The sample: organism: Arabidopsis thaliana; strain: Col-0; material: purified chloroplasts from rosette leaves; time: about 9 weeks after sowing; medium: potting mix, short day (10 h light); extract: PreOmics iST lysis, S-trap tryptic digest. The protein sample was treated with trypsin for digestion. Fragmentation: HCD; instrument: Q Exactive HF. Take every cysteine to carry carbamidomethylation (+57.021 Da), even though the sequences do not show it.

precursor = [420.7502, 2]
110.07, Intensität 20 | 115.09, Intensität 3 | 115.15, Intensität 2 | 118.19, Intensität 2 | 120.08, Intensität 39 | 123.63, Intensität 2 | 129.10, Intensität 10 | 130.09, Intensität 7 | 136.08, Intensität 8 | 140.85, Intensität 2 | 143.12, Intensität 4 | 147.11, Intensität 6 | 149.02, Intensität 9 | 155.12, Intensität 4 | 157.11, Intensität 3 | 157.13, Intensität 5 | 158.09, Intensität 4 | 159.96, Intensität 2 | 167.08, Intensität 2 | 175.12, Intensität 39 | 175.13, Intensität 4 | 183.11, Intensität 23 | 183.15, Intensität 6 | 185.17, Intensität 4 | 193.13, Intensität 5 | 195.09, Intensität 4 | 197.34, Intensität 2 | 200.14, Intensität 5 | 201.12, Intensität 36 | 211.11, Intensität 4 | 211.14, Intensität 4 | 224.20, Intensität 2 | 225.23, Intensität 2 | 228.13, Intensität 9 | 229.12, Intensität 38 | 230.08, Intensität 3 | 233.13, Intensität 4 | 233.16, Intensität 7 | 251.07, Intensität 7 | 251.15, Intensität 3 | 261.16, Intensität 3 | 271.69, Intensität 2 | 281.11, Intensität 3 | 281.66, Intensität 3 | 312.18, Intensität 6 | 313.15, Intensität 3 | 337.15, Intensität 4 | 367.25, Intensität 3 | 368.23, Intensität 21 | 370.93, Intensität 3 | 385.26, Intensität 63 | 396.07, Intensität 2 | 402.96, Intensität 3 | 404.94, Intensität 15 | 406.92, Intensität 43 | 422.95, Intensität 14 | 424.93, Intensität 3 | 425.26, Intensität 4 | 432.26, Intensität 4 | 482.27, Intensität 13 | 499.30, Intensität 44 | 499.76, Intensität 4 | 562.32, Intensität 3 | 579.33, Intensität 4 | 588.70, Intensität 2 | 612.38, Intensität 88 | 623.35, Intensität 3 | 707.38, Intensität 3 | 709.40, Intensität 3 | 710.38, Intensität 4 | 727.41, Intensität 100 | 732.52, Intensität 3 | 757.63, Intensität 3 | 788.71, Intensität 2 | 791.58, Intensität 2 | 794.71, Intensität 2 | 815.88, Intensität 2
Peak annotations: y1 +R 175.12; y3 +PI 385.26; y4 +N 499.30; y5 +L 612.38; y6 +D 727.41; b2 +ID 229.12; y1-H2O 157.11; y1-NH3 158.09; y3-H2O 367.25; y3-NH3 368.23; y4-NH3 482.27; y6-H2O 709.40; y6-NH3 710.38; b2-H2O 211.11; a2 201.12; int. PI-CO 183.15; int. LN-CO 200.14; int. PI 211.14; int. LN 228.13
Best candidate: IDLNPIR
Certainty: secure
Formula: C37H65N11O11
Precursor mass error: -0.8 ppm
Bond coverage: 5 of 6
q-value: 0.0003